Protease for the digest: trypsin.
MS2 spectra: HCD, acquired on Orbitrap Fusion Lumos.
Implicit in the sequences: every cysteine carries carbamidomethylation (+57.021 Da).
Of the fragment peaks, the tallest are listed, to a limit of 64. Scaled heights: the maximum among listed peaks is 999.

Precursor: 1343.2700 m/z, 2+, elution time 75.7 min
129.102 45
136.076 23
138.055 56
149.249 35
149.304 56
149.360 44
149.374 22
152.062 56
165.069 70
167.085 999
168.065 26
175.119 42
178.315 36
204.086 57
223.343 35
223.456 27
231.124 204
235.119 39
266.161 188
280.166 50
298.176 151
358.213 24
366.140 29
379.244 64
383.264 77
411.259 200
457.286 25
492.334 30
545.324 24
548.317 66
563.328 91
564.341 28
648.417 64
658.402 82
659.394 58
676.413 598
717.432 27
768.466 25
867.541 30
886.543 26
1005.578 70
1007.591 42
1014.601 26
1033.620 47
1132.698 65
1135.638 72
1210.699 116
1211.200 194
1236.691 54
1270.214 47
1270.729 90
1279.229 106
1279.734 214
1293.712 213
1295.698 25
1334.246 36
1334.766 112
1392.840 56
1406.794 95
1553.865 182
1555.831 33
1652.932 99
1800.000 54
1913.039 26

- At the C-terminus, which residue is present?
  Arginine, symbol R.

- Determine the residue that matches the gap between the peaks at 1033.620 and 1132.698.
  Gap 99.078: valine (V), residue mass 99.068.

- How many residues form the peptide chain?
  The peptide is 25 residues long.

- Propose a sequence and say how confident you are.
  KHPSLIPLFVFIGTGATGATLYLLR
How sure: 0.99

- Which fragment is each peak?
  b6: 676.41
y24^2 M+1: 1279.73
y13: 1293.71
internal-PSLI: 411.26
y23^2 M+1: 1211.20
b2: 266.16
y15: 1553.87
internal-PSL: 298.18
y23^2: 1210.70
precursor-NH3^2: 1334.77
y24^2: 1279.23
y16: 1652.93
y14: 1406.79
b5: 563.33
y24-NH3^2: 1270.73
b6-H2O: 658.40
y11: 1135.64
y19^2: 1005.58
b10: 1132.70
a6: 648.42
b6-NH3: 659.39
b12: 1392.84
y17: 1800.00
y12: 1236.69
internal-PSL-H2O: 280.17
b9: 1033.62
y24-H2O^2: 1270.21
y9: 1007.59
y1: 175.12
internal-HP: 235.12
internal-PLFVFI: 717.43
b8: 886.54
b5-H2O: 545.32
internal-PLF: 358.21
imm. Y: 136.08